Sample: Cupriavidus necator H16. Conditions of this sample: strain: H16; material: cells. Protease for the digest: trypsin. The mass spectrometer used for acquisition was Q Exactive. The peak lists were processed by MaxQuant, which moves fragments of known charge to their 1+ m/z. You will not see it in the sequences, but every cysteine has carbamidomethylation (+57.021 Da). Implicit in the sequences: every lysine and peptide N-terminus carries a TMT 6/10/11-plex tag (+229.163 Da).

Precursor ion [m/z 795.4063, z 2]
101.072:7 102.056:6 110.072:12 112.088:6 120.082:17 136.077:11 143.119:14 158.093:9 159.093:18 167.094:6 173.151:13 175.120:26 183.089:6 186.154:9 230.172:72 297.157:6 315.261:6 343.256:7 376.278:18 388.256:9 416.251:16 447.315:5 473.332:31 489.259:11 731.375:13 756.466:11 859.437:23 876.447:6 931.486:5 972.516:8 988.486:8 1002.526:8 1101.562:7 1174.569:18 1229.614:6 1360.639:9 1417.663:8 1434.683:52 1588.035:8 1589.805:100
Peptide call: WWEQIEQWR (99%)
Molecular formula: C73[13C]4H105N18[15N]O18
Calculated monoisotopic mass: 1588.7990 Da
Precursor error: -0.6 ppm
Share of listed intensity explained: 58%
Bonds covered: 8 of 8
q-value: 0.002
Annotated peaks: y(1) (175.120) | y(3) (489.259) | y(7) (988.486) | y(8) (1174.569) | b(1) (416.251) | b(3) (731.375) | b(4) (859.437) | b(5) (972.516) | b(6) (1101.562) | b(7) (1229.614) | y(1)-NH3 (158.093) | a(1) (388.256) | precursor (1589.805) | Q immonium (101.072) | E immonium (102.056) | R-NH3 immonium (112.088) | W immonium (159.093) | cleaved tag (230.172)